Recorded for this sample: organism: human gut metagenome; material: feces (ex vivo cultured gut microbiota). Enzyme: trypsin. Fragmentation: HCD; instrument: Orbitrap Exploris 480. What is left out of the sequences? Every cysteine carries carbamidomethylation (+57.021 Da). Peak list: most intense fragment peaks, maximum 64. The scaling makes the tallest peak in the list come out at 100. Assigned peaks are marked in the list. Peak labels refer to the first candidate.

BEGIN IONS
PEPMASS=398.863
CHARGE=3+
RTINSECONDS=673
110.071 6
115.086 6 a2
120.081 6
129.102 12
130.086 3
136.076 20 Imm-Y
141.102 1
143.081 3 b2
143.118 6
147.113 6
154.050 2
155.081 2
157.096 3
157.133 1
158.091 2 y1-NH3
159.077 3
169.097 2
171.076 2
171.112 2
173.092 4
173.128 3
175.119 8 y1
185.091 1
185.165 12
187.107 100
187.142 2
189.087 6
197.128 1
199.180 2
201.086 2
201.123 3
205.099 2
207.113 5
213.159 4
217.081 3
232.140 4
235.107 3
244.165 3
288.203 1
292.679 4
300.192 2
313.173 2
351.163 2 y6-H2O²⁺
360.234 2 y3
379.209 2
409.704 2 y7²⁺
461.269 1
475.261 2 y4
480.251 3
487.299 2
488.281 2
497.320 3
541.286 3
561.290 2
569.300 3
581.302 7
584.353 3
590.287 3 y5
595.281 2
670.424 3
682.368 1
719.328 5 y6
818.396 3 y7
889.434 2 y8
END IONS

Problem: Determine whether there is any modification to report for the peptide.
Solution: None.

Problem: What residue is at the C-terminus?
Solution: Arginine (R).

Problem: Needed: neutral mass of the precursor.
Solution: Neutral mass = 3 × (m/z − 1.00728) = 1193.567 Da.

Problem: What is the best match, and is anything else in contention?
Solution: AAYAVEDDGKR - confident

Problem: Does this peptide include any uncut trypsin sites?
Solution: The peptide has 1, after K10.

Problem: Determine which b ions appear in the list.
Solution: b2.

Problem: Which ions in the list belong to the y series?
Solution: y1, y3, y4, y5, y6, y7 and y8.